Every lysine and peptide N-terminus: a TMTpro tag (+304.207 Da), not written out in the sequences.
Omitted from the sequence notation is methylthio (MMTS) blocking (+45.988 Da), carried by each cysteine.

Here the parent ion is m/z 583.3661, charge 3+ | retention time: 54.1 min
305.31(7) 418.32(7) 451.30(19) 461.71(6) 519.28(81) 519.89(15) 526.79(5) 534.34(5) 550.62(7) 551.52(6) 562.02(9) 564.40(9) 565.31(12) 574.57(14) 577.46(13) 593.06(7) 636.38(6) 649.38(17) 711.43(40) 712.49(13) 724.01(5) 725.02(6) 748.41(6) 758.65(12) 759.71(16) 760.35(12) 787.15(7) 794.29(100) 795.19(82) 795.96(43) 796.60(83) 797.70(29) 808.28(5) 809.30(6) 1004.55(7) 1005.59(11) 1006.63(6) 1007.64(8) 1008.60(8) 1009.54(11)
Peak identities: 451.30 y1+; 461.71 b3++; 519.28 b4++; 564.40 y2+; 577.46 precursor-H2O+++; 593.06 b5++; 649.38 b6++; 711.43 y3+; 712.49 y3+ isotope; 794.29 b2+
Hits:
* GKQDFLK, good
Modifications: only the fixed ones
Mass error: -2.8 ppm
Matched intensity: 40%
Order not shown by the fragments: G1-K2

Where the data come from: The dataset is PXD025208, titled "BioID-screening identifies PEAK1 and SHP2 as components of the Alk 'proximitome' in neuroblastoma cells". Sample organism: Homo sapiens. Sample conditions: strain: neuroblastoma cell line expressing inducible ALK-BirA*; material: cells; extract: streptavidin pull-down of biotinylated proteins. Proteolysis: trypsin. MS instrument: Orbitrap Fusion Lumos | fragmentation: CID. Fragment masses are of low resolution, good to about 0.5 m/z.